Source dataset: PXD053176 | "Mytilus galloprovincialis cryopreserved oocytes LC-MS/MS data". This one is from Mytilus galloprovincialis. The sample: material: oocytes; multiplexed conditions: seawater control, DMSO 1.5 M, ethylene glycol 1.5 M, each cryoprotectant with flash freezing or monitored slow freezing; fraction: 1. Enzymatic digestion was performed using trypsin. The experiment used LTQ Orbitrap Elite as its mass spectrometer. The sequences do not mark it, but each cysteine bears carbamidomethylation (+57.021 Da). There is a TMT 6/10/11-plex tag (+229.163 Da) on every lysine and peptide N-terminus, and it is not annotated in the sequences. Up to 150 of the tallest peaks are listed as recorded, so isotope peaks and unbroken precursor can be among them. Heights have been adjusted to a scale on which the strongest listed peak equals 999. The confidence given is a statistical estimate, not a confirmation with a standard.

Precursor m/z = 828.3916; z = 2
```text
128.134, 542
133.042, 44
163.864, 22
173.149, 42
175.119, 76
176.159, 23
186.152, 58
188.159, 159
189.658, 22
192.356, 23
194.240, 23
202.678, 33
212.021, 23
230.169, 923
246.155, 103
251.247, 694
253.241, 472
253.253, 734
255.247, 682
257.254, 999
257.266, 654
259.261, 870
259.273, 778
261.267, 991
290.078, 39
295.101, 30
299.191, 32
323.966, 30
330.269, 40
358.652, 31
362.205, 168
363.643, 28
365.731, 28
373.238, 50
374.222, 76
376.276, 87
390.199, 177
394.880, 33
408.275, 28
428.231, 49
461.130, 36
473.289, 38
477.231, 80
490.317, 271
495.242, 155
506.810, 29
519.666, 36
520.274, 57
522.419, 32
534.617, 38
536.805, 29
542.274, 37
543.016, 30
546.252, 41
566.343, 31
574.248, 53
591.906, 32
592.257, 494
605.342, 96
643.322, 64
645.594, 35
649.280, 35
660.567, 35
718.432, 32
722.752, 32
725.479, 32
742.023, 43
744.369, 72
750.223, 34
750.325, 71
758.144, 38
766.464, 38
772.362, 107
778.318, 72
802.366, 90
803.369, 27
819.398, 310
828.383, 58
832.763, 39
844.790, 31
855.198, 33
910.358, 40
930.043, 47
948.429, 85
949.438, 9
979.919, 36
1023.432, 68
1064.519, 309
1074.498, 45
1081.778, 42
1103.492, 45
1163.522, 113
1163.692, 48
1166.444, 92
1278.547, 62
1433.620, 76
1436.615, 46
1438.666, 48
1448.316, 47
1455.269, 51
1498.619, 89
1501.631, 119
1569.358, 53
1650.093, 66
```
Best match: CSN[+0.9840]GECIDNK
Estimated confidence: almost certain
Modifications: deamidation on N3
Molecular formula: C60[13C]8H112N16[15N]2O25S2
Calculated mass: 1654.7697 Da
Mass error: -0.6 ppm
Bonds covered: 9 of 9
Annotated peaks:
128.134  reporter ion
133.042  Imm-C(cam)
230.169  whole tag
362.205  a1+
376.276  y1+
390.199  b1+
473.289  y2-NH3+
477.231  b2+
490.317  y2+
495.242  y6-H2O++
574.248  b3-H2O+
592.257  b3+
605.342  y3+
649.280  b4+
718.432  y4+
750.325  a5+
778.318  b5+
828.383  prec++
1064.519  y7+